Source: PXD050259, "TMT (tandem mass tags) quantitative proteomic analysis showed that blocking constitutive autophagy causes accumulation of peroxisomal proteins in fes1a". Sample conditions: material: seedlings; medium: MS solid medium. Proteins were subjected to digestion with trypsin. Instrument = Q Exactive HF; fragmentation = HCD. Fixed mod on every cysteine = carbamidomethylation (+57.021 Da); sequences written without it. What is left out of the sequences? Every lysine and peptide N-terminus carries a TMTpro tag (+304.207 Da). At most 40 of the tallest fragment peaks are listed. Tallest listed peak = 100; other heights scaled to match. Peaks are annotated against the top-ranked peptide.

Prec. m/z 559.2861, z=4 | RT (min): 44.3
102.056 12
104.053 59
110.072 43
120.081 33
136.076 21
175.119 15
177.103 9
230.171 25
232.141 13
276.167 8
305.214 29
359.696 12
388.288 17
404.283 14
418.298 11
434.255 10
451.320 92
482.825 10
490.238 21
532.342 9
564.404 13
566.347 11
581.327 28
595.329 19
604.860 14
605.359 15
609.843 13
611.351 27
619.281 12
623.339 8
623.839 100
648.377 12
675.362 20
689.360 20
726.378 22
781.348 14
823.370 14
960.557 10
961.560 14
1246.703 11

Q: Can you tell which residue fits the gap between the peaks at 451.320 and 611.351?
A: Subtraction gives 160.031, which matches the residue mass of cysteine (C) with carbamidomethylation (160.031).

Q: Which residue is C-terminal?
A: Lysine, K.

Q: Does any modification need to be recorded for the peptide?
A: No, nothing to report.

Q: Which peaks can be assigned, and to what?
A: 451.320 -> y1 +K | 611.351 -> y2 +C | 726.378 -> y3 +D | 595.329 -> b8^2 | 623.839 -> b9^2 +G | 689.360 -> b10^2 +M | 102.056 -> imm. E | 104.053 -> imm. M | 305.214 -> intact tag

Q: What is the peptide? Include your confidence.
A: QLREETGAGMMDCK (high)

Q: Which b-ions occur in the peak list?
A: b8, b9 and b10.

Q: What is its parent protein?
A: Polyprotein of EF-Ts, chloroplastic (PETs, Q9SZD6), residues 526 to 539; it is shared, with other genes numbering 1.

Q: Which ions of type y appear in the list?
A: y1, y2 and y3.

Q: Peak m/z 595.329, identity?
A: The identity of the m/z 595.329 peak is b8^2: the first 8 residues (QLREETGA), charge 2+.